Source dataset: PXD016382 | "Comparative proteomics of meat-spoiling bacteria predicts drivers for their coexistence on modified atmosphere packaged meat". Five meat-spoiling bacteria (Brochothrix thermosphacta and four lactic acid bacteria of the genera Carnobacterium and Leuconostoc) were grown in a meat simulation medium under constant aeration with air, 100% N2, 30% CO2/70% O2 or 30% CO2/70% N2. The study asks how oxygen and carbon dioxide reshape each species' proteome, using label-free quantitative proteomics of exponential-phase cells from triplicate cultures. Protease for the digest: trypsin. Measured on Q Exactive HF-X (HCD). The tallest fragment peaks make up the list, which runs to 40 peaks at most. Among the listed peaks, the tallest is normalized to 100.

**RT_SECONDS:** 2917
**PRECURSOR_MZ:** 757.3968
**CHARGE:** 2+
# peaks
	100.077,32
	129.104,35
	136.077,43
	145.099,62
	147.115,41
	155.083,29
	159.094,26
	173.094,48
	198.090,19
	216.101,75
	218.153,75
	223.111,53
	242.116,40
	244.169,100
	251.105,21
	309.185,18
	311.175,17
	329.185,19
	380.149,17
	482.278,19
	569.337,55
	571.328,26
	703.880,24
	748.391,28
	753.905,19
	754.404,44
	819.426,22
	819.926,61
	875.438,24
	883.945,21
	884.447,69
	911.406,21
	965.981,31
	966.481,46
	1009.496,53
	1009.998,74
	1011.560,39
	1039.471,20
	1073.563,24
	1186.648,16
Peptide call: QSTWSQNLPDIPK, probability 90%
PTMs: none
Formula: C67H104N18O22
Calculated mass: 1512.7573 Da
Precursor mass error: +14.4 ppm
Cleavages seen: 5 of 12
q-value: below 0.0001
Precursor neutral mass: 1512.779 Da
Fragment matches: 147.115 y1, 244.169 y2, 569.337 y5, 1011.560 y9, 216.101 b2, 129.104 y1-H2O, 198.090 b2-H2O, 748.391 parent-H2O^2, 159.094 imm W
Probably co-isolated: NTIIFAFHPQAQK/2 at m/z 757.92, with 329.185 b3, 571.328 y5, 1073.563 y9, 1186.648 y10